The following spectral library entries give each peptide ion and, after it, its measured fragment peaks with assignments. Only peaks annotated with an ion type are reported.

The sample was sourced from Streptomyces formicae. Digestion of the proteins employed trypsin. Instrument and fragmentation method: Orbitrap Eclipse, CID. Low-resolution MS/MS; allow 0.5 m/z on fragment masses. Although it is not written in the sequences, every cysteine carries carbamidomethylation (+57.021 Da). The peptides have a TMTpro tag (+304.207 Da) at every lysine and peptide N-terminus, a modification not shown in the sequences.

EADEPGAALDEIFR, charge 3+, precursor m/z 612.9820
322.2 24 y2
478.8 12 b7-H2O^2
487.9 67 b7^2
514.3 7 b8-H2O^2
523.3 100 b8^2
544.8 72 y10^2
547.3 25 y4-NH3
564.3 16 y4
579.8 46 b9^2
620.3 22 b3
621.3 7 b3 iso1
679.3 47 y5
680.3 10 y5 iso1
701.8 15 b11^2
749.3 60 b4
750.3 15 b4 iso1
758.3 35 b12^2
792.4 46 y6
793.4 15 y6 iso1
831.8 15 b13^2
863.5 30 y7
864.5 10 y7 iso1
1045.5 6 b8
How sure: 99%

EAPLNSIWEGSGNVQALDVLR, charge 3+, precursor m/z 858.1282
288.2 10 y2
387.2 12 y3
434.2 10 b1
502.3 72 y4
503.2 22 y4 iso1
505.3 17 b2
615.4 22 y5
686.4 32 y6
715.3 9 b4
772.2 12 y14^2
814.4 58 y7
815.4 31 y7 iso1
829.4 11 b5
880.4 100 b14^2
916.5 11 b6
980.0 41 b16^2
1027.5 16 y9
1029.6 61 b7
1030.6 51 b7 iso1
1036.5 66 b17^2
1084.6 19 y10
1085.6 16 y10 iso1
1143.5 22 b19^2
1200.1 36 b20^2
1211.6 11 y12-NH3
1215.6 18 b8
1216.6 15 b8 iso1
1228.6 26 y12
1344.7 17 b9
1345.6 15 b9 iso1
1357.7 10 y13
1543.7 9 y14
How sure: 99%

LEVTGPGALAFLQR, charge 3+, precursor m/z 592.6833
303.2 2 y2
416.2 2 y3
479.8 3 b7^2
486.7 3 y9^2
515.3 15 y10^2 or b8^2
563.0 100 b9-H2O^2
571.9 11 b9^2
607.4 5 b10^2
634.4 8 y5
635.3 1 y5 iso1
646.4 3 b3
680.8 4 b11^2
737.4 4 b12^2
804.5 3 b5
972.6 1 y9
How sure: 99%